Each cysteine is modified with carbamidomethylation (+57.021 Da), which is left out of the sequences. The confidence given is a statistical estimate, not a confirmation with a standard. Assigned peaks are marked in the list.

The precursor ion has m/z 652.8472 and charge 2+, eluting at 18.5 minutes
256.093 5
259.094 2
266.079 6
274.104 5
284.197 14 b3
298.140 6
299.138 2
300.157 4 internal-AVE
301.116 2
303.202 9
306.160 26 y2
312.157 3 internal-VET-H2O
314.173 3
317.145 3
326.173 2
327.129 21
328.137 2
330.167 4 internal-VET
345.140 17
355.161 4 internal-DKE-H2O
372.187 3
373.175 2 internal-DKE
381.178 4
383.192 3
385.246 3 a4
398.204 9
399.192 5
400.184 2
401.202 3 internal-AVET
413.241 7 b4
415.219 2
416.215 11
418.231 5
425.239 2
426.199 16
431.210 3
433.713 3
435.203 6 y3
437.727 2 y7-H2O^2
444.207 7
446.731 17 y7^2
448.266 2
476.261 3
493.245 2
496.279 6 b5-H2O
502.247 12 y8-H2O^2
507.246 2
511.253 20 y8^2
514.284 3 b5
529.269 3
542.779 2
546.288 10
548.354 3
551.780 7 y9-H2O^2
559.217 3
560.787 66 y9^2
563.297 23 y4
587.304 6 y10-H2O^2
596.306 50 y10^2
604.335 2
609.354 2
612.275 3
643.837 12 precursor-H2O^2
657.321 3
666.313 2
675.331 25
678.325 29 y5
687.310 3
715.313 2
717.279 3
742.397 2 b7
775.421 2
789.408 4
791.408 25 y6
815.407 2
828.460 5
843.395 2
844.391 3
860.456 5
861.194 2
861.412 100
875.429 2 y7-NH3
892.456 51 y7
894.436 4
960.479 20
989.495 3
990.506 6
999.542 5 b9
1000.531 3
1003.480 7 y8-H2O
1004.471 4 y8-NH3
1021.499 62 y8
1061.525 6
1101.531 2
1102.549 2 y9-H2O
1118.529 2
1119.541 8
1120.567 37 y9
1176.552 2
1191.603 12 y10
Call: IAVETIDKEMR
Reliability: 99%
Modifications: none; Molecular formula: C55H97N15O19S; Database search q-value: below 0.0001; Source protein: Serine/threonine protein phosphatase, 2C family (MXAN_5349, Q1D1H4); Location: 61-71; Organism: Myxococcus xanthus; Precursor neutral mass: 1303.680 Da; Residues the ladder does not order: M10-R11
Likely also present: AGDTVWEQDGVK/2 at m/z 652.81, with y3 303.202, b4 345.140, y4 418.231, b5 444.207, y5 546.288, y6 675.331, y7 861.412, y8 960.479, y9 1061.525, y10 1176.552

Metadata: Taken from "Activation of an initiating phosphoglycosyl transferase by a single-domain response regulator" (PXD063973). Species sampled: Myxococcus xanthus DK 1622. The sample: strain: DK1622 background; material: cells. The protein sample was treated with trypsin for digestion. Spectra from Orbitrap Exploris 480, fragmentation method HCD.